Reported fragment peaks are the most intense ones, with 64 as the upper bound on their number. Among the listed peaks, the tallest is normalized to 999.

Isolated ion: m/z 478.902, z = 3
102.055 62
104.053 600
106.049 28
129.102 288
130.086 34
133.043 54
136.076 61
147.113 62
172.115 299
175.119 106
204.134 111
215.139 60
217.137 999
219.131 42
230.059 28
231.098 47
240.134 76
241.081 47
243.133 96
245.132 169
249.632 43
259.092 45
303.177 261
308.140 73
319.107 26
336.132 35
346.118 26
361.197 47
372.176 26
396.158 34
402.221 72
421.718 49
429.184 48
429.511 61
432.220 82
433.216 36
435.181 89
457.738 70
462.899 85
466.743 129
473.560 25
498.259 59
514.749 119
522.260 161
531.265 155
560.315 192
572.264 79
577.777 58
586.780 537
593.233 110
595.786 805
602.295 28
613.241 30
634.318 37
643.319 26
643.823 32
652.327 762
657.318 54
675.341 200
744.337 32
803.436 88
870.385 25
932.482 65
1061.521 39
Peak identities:
  102.055 imm(E)
  104.053 imm(M)
  175.119 y1
  215.139 internal-LE-CO
  217.137 a2
  231.098 internal-EE-CO
  241.081 internal-EE-H2O
  243.133 internal-LE
  245.132 b2
  259.092 internal-EE
  303.177 y2
  372.176 internal-LEE
  402.221 y6²⁺
  429.184 b7-H2O²⁺
  432.220 y3
  457.738 y7-H2O²⁺
  466.743 y7²⁺
  522.260 y8-H2O²⁺
  531.265 y8²⁺
  560.315 y4
  586.780 y9-H2O²⁺
  595.786 y9²⁺
  643.319 y10-H2O²⁺
  643.823 y10-H2O²⁺ 13C
  652.327 y10²⁺
  675.341 y5
  803.436 y6
  932.482 y7
  1061.521 y8
Best match: MLEEEKDKEQR
ID confidence: 99%
Other contenders: none
Mods: none
Share of listed intensity explained: 72%
Protein match: Ubinuclein-1 (UBN1, Q9NPG3)
Location: 478-488
Organism: Homo sapiens
Stretches of unproven order: none

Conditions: Source species: Homo sapiens. Experimental condition: material: peripheral blood mononuclear cell nuclear extract; treatment: none (nuclear proteome); extract: nuclear extract, FASP digest; method: label-free, SAX fractionation; fraction: SAX pH 8. Proteins were proteolysed with trypsin. Ions fragmented via HCD.